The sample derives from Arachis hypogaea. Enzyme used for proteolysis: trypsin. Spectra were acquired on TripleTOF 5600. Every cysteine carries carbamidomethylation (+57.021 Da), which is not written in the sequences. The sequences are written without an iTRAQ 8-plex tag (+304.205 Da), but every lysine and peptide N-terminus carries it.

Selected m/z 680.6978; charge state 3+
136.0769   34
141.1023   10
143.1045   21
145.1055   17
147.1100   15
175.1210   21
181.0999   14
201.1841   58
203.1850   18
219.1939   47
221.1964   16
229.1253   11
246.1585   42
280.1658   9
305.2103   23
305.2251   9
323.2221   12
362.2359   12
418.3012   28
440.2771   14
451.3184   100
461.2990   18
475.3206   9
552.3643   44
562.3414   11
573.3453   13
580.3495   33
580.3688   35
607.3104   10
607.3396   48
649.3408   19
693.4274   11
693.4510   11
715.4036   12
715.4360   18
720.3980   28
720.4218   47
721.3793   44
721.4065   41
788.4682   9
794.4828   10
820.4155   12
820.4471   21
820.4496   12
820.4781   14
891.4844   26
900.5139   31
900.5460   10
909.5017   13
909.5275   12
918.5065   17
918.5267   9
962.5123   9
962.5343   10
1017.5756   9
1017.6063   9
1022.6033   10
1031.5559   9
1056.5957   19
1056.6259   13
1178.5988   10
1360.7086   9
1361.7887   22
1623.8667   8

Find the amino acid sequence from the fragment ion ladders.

Precursor record: m/z 680.6978 | charge 3+ | neutral mass 2039.072 Da.

y series, C-terminal residue first, counted from water plus a proton (19.018):
y1 451.3184: +432.3006 = K(+304.21)
y2 552.3643: +101.0459 = T
y3 715.4360: +163.0717 = Y
Going from the last y ion to the whole peptide (MH+): 1324.64 = an open gap

b-ion series, N-terminus onward, starting at 1.007 (a proton):
b1 418.3012: +417.2939 = L/I with the terminal +304.21
b2 475.3206: +57.0194 = G
b4 721.3793: +246.0587 = perhaps D + M (order unknown)
b5 820.4496: +99.0703 = V
b6 891.4844: +71.0348 = A
b7 962.5343: +71.0499 = A
b9 1178.5988: +216.0645 = perhaps D + T, or E + S (order unknown)

From b 1178.5988, y 715.4360 and the neutral mass: 147.05 = F

Combined: LG[246.0587]VAA[216.0645]FYTK. These steps give only the mass of each gap. L stands for leucine or isoleucine, which have the same mass.

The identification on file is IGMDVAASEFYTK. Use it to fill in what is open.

MD accounts for the 246.0587 gap (calc. 246.067).
SE accounts for the 216.0645 gap (calc. 216.075).
Calculated mass 2039.086 Da; observed 2039.072 Da.

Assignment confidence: 0.99
Fragment assignments: 136.0769 imm(Y) | 305.2103 whole tag | 418.3012 b1 | 451.3184 y1 | 475.3206 b2 | 552.3643 y2 | 715.4360 y3 | 721.3793 b4 | 820.4496 b5 | 891.4844 b6 | 962.5343 b7 | 1031.5559 b8-H2O | 1178.5988 b9